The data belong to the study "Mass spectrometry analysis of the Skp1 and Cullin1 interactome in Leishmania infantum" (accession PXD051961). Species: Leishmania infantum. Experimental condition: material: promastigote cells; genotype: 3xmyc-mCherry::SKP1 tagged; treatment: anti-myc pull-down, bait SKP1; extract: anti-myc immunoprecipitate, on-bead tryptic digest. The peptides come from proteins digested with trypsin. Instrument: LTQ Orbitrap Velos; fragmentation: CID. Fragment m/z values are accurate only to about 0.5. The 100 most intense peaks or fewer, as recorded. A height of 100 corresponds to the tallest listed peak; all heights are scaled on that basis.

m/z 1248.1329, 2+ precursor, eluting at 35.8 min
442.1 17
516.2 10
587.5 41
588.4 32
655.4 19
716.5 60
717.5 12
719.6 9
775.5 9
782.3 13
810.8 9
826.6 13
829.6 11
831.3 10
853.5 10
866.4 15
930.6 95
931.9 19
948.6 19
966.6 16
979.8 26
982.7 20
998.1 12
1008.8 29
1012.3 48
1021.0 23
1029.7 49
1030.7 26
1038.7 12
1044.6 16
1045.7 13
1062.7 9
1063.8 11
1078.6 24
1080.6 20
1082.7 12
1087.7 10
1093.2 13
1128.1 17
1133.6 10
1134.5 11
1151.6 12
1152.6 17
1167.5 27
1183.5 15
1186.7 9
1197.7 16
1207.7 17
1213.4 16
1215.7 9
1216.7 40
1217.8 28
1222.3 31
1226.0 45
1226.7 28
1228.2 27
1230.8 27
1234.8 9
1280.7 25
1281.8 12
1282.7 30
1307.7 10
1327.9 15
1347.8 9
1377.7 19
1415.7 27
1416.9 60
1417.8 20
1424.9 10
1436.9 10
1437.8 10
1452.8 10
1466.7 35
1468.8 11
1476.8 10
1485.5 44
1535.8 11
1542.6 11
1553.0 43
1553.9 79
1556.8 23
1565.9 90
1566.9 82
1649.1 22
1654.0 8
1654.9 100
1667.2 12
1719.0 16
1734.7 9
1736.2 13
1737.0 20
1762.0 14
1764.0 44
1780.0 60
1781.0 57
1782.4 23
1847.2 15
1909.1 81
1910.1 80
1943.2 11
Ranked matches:
#1 LLLDEEETHAEWVTLEPSDLR (very likely)
Precursor mass error: +11.4 ppm | Bond coverage: 11 of 20 | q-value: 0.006 | Residues whose order the peaks leave open: D4-E7, P17-R21
Ions assigned: 587.5 y5 | 716.5 y6 | 829.6 y7 | 930.6 y8 | 1029.7 y9 | 1215.7 y10 | 1415.7 y12 | 1553.0 y13 | 1654.0 y14 | 1078.6 y18^2 | 1080.6 b9 | 1151.6 b10 | 1280.7 b11 | 1466.7 b12 | 1565.9 b13 | 1780.0 b15 | 1909.1 b16 | 1197.7 y10-18 | 1062.7 b9-18 | 1133.6 b10-18 | 1762.0 b15-18 | 717.5 y6 isotope | 1030.7 y9 isotope | 1281.8 b11 isotope | 1566.9 b13 isotope | 1781.0 b15 isotope | 1910.1 b16 isotope